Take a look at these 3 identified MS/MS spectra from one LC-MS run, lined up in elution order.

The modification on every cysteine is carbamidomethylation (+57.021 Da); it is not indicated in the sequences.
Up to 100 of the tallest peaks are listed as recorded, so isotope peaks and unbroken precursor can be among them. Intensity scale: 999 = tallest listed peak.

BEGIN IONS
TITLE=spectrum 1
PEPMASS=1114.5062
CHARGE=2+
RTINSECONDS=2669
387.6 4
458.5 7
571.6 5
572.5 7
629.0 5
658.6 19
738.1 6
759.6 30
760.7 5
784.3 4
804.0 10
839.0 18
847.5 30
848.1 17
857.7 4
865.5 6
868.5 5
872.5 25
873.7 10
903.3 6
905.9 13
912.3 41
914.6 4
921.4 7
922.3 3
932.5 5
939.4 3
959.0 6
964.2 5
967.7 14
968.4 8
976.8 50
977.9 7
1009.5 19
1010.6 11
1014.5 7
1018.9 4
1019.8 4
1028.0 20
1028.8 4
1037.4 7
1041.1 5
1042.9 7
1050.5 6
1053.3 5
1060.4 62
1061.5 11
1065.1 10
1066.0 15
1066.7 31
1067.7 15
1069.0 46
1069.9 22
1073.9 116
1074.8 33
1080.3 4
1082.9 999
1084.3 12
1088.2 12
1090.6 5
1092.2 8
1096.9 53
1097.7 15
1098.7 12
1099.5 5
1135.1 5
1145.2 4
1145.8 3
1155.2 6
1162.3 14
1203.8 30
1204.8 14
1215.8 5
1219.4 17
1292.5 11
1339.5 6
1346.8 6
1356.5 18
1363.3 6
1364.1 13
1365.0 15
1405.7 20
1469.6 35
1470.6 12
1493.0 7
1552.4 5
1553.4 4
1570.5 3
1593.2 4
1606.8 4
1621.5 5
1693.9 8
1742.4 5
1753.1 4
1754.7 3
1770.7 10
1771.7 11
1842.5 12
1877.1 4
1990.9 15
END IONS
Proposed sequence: M(+15.99)EEESNECHGHITSLAVLR
Probability: 99%
Measured neutral mass: 2226.998 Da
Fragment assignments: 976.8 (y17++), 1469.6 (b12), 1066.7 (y10), 759.6 (y7), 1203.8 (y11), 872.5 (y8), 1067.7 (y10 13C), 1204.8 (y11 13C), 1470.6 (b12 13C), 873.7 (y8 13C), 760.7 (y7 13C)

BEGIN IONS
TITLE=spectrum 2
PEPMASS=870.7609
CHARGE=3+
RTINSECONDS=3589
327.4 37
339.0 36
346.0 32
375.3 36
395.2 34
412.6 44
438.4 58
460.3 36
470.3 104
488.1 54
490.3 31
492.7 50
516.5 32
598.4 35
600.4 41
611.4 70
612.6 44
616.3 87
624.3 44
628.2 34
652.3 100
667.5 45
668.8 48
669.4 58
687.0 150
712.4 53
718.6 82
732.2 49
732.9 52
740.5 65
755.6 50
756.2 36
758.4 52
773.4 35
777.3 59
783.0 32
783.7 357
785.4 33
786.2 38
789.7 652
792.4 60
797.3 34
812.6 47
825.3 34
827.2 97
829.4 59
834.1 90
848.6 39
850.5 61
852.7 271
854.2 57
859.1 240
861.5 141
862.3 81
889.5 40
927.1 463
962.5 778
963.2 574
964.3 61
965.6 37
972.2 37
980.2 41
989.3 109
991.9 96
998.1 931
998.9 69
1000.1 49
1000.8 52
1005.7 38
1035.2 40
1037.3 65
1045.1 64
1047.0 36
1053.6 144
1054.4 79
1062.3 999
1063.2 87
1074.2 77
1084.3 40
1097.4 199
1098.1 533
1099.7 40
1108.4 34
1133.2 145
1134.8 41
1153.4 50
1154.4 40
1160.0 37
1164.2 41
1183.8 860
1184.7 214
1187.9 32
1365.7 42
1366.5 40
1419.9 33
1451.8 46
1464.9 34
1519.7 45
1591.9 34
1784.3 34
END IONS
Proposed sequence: LMTAAQAAMEQVYEAEYVSLHVR
Probability: 99%
Measured neutral mass: 2609.261 Da
Fragment assignments: 1062.3 (y18++), 998.1 (y17++), 1183.8 (y21++), 962.5 (y16++), 789.7 (y21+++), 927.1 (y15++), 783.7 (y21-H2O+++), 852.7 (y14-H2O++ or y14-NH3++), 1097.4 (y19++), 1133.2 (y20++), 861.5 (y14++ or a9), 989.3 (y17-H2O++ or y17-NH3++), 470.3 (b5-H2O), 827.2 (y22-H2O+++), 991.9 (b18-H2O++ or b18-NH3++), 616.3 (b6), 611.4 (y5), 669.4 (b7-H2O), 488.1 (b5), 732.9 (y12++), 758.4 (b8), 1365.7 (y11), 889.5 (b9), 1366.5 (y11 13C), 598.4 (b6-H2O), 1464.9 (y12)

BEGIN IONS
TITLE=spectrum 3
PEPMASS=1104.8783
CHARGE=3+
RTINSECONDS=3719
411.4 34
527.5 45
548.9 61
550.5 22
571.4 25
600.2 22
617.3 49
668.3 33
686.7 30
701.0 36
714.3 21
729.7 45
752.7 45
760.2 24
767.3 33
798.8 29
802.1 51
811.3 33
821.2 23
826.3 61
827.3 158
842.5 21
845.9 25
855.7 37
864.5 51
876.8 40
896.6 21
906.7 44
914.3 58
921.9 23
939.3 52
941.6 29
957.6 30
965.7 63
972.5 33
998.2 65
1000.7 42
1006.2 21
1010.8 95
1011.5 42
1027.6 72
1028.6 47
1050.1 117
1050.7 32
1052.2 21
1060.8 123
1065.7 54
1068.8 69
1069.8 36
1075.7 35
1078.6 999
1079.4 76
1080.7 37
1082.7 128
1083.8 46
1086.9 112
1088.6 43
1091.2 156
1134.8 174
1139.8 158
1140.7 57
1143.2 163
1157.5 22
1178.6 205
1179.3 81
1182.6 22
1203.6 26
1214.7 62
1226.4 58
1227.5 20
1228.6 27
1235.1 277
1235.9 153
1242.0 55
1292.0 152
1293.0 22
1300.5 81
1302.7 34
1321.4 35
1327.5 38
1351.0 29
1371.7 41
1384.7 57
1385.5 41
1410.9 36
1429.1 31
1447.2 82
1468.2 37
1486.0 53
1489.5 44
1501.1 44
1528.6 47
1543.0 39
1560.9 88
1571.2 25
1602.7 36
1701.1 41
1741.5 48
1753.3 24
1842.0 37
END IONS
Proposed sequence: QTIDSWILAEGPDSVAEAESSVLESLSSHVR
Probability: 90%
Measured neutral mass: 3311.613 Da
Fragment assignments: 1078.6 (y21++), 1235.1 (y24++), 1178.6 (y23++), 1134.8 (b22-H2O++ or y22-NH3++), 1143.2 (y22++), 1139.8 (b10-H2O), 827.3 (b7-NH3), 1292.0 (y25++), 1050.1 (y20++), 1560.9 (b30-H2O++), 1300.5 (y12), 1027.6 (y9), 1214.7 (b11), 1384.7 (y26++), 411.4 (y3), 957.6 (b8), 1157.5 (b10)

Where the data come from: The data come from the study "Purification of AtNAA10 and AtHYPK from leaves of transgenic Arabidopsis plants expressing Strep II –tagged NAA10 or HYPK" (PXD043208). The biological source of the sample is Arabidopsis thaliana. Strep II-tagged NAA10 (in Col-0 background) and HYPK (in hypk-3 mutant background) were expressed in transgenic Arabidopsis, and the tagged proteins were affinity-purified from leaves of six-week-old short-day soil-grown plants to identify interaction partners of the N-terminal acetyltransferase A complex by mass spectrometry. The sample: material: leaf; time: 6 weeks after germination; medium: soil, short-day; extract: Strep-Tactin XT affinity pull-down eluate. Protein cleavage by trypsin. Mass spectrometer: Q Exactive HF. Fragmentation method: CID. Fragment tolerance: 0.5 m/z.